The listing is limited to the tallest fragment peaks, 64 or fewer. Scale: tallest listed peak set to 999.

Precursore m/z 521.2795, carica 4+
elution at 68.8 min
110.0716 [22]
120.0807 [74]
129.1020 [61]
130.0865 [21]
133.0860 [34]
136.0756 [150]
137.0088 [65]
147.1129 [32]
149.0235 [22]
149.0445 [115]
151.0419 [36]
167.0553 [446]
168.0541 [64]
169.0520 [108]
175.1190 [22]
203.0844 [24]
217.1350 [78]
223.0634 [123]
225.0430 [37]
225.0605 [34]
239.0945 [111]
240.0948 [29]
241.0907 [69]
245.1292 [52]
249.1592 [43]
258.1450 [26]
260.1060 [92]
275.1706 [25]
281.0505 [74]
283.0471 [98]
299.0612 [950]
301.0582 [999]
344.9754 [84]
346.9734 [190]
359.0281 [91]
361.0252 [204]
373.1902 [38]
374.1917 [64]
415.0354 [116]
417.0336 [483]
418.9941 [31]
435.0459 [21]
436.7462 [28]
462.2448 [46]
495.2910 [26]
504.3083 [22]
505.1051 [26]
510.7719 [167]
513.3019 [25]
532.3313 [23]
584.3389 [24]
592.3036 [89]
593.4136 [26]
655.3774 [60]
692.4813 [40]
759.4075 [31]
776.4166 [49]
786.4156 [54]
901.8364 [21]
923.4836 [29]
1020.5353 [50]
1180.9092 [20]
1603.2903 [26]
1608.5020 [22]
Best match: KTPSVAAMIYPFGGHHIQK
Posterior probability: 0.99
PTMs: none | Theoretical neutral mass: 2081.0881 Da | Precursor error: +0.4 ppm | Matched intensity: 16% | Cleavages seen: 10 of 18 | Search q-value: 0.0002
Identified fragments: y1 147.1129, y2 275.1706, y7 776.4166, y8 923.4836, y8²⁺ 462.2448, y9 1020.5353, y9²⁺ 510.7719, y10²⁺ 592.3036, b5 513.3019, b6 584.3389, b7 655.3774, b8 786.4156, y1-H2O 129.1020, y1-NH3 130.0865, y2-NH3 258.1450, b5-H2O 495.2910, imm H 110.0716, imm F 120.0807, imm Y 136.0756

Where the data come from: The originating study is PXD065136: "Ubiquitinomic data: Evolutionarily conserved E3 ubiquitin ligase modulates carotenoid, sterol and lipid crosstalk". The sample under study is from Phaffia rhodozyma. The sample: strain: CBS 6938; material: cells; time: 12 h culture; extract: K-ε-GG ubiquitin remnant peptide enrichment. Protease used: trypsin. Acquisition details: instrument Q Exactive HF-X, fragmentation HCD.